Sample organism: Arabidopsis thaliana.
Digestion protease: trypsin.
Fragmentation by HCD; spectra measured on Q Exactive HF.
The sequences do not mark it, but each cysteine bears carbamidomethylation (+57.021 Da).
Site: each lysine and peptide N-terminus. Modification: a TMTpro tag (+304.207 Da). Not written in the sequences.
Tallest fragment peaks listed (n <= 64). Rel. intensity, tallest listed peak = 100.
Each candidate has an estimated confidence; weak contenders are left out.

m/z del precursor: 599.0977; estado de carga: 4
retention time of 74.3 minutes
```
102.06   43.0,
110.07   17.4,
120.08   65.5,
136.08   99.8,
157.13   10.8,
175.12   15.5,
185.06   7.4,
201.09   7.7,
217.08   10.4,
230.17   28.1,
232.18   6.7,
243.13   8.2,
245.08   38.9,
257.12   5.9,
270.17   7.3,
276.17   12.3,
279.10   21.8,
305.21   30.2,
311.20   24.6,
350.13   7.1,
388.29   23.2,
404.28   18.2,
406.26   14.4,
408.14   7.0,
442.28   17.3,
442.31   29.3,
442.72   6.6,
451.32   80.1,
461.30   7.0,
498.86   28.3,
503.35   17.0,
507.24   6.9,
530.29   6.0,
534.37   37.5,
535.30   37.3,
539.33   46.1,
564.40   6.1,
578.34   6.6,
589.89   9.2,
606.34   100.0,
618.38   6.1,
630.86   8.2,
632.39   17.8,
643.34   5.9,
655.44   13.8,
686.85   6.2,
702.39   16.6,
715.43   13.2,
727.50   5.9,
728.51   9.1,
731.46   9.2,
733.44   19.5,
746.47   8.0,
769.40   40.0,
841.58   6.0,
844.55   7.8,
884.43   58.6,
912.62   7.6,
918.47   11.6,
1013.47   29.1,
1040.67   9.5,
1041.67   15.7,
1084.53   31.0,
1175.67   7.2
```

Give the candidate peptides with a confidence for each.
TEAYDEAIEALKK [99%]

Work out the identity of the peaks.
imm(E) 102.06 | imm(Y) 136.08 | internal-EA 201.09 | internal-DE-CO 217.08 | internal-IE 243.13 | internal-DE 245.08 | internal-YD 279.10 | whole tag 305.21 | internal-AYD 350.13 | b1 406.26 | internal-YDE 408.14 | y2(2+) 442.31 | y1 451.32 | y3(2+) 498.86 | y4(2+) 534.37 | b2 535.30 | a3 578.34 | y5-H2O(2+) 589.89 | b3 606.34 | y6(2+) 655.44 | y8-H2O(2+) 746.47 | b4 769.40 | b5 884.43 | b6 1013.47

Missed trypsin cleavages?
1 found, after K12.